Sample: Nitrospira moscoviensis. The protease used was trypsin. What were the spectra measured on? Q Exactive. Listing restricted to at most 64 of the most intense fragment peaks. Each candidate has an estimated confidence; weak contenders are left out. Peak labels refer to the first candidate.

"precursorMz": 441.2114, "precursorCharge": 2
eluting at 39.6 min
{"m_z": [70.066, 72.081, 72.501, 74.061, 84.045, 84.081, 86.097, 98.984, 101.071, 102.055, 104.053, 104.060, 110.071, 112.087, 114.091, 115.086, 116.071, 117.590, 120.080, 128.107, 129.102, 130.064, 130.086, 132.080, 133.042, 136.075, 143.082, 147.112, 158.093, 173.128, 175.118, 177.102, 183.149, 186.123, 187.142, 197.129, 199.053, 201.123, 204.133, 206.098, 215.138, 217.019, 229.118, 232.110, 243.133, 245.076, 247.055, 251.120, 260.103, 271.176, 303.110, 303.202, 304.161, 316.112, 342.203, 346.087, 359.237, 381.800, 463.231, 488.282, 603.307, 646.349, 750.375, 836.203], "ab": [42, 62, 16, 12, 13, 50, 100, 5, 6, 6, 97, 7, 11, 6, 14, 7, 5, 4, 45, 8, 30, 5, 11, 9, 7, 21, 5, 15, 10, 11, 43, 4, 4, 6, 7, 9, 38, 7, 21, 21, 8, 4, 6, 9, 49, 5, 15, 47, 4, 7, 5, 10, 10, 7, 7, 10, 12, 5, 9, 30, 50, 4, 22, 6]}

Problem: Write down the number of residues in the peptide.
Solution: Number of residues: 7.

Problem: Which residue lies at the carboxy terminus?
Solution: Arginine, i.e. R.

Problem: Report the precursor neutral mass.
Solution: 880.408 Da, obtained as 2 × (m/z − 1.00728).

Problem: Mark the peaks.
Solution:
175.118: y1 +R
359.237: y3 +AL
488.282: y4 +E
603.307: y5 +D
750.375: y6 +F
158.093: y1-NH3
271.176: y2-NH3
251.120: a2
245.076: int. DE
316.112: int. DEA
84.045: imm E-H2O
86.097: imm L/I
102.055: imm E
104.053: imm M
112.087: imm R-NH3
120.080: imm F

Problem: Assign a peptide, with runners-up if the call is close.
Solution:
1. MFDEALR - 0.99